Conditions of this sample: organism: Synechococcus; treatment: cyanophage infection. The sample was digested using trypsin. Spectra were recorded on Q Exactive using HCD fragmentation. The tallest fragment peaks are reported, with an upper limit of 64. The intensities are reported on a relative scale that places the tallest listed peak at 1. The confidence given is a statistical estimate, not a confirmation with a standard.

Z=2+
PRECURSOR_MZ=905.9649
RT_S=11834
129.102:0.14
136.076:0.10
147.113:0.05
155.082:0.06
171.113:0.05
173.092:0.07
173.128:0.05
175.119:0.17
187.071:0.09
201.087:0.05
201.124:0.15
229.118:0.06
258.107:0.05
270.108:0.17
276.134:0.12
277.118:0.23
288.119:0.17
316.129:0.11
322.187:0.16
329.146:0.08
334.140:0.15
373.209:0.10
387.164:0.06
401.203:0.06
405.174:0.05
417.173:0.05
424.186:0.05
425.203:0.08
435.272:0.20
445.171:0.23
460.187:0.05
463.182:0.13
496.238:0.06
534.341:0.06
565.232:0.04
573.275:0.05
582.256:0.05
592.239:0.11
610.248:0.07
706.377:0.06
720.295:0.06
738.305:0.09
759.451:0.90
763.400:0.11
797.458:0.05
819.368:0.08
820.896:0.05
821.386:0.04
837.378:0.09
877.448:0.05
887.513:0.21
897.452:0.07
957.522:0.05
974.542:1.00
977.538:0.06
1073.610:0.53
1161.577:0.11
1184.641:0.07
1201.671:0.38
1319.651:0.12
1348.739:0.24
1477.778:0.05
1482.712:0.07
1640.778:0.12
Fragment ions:
- 175.119: y(1)+ +R
- 322.187: y(2)+ +F
- 435.272: y(3)+ +I
- 534.341: y(4)+ +V
- 759.451: y(6)+ +PQ
- 887.513: y(7)+ +Q
- 974.542: y(8)+ +S
- 1073.610: y(9)+ +V
- 1201.671: y(10)+ +Q
- 1348.739: y(11)+ +F
- 1477.778: y(12)+ +E
- 187.071: b(2)+ +EG
- 334.140: b(3)+ +F
- 463.182: b(4)+ +E
- 610.248: b(5)+ +F
- 738.305: b(6)+ +Q
- 837.378: b(7)+ +V
- 957.522: y(8)-NH3+
- 1184.641: y(10)-NH3+
- 316.129: b(3)-H2O+
- 445.171: b(4)-H2O+
- 592.239: b(5)-H2O+
- 720.295: b(6)-H2O+
- 819.368: b(7)-H2O+
- 582.256: a(5)+
- 897.452: p-NH3++
- 276.134: internal-FQ
- 277.118: internal-FE
- 387.164: internal-EFQ-H2O
- 405.174: internal-EFQ
- 424.186: internal-FEF
Best candidate: EGFEFQVSQPQVIFR [secure, 99%]
Formula: C84H123N21O24; Calculated mass: 1809.9050 Da; Backbone bonds with an ion: 12 of 14